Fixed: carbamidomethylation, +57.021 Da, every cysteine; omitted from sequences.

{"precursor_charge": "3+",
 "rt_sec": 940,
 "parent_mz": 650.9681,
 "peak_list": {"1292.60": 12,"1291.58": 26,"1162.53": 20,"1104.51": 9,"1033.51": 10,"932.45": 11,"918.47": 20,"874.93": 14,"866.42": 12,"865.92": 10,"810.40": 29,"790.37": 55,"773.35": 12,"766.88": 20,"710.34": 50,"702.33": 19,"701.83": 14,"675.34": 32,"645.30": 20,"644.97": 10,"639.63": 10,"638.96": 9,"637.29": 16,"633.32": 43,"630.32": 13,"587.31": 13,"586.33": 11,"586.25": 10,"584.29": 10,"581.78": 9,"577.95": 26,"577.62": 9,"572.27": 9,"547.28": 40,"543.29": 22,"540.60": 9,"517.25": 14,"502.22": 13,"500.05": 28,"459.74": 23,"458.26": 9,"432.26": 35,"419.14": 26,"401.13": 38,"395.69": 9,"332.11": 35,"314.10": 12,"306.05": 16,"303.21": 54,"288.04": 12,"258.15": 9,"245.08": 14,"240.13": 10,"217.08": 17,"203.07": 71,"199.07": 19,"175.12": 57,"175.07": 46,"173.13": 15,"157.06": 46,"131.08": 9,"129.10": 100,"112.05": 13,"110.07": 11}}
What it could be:
- SDESIKEEDKDQDEKR [99%]
PTMs: none | Monoisotopic mass: 1949.8814 Da | Matched intensity: 65% | Bond coverage: 14 of 15 | Taxon: Homo sapiens | Observed mass: 1949.882 Da | Order taken from the database: S1-D2
Ion assignments:
175.07	a2+
175.12	y1+
199.07	int. ES-H2O
203.07	b2+
217.08	int. ES
240.13	int. KE-H2O
245.08	int. DE
258.15	int. KE
303.21	y2+
314.10	b3-H2O+
332.11	b3+
395.69	y6++
401.13	b4-H2O+
419.14	b4+
432.26	y3+
458.26	int. ESIK
459.74	y7++
502.22	int. KEED
517.25	y8++
540.60	y13+++
547.28	y4+
581.78	y9++
637.29	y10-H2O++
644.97	prec-H2O+++
645.30	prec-NH3+++
675.34	y5+
701.83	y11-NH3++
710.34	y11++
766.88	y12++
773.35	y6-NH3+
790.37	y6+
810.40	y13++
865.92	y14-H2O++
866.42	y14-H2O++ M+1
874.93	y14++
918.47	y7+
1162.53	y9+
1291.58	y10+

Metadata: Taxon: Homo sapiens. Experimental condition: clinical group: histologically normal; time: adult; material: natural killer cells; extract: SDS-PAGE gel protein fractionation; method: gel fractionation, LTQ Orbitrap Elite; fraction: 05. For digestion, trypsin was used. The data were collected using HCD fragmentation.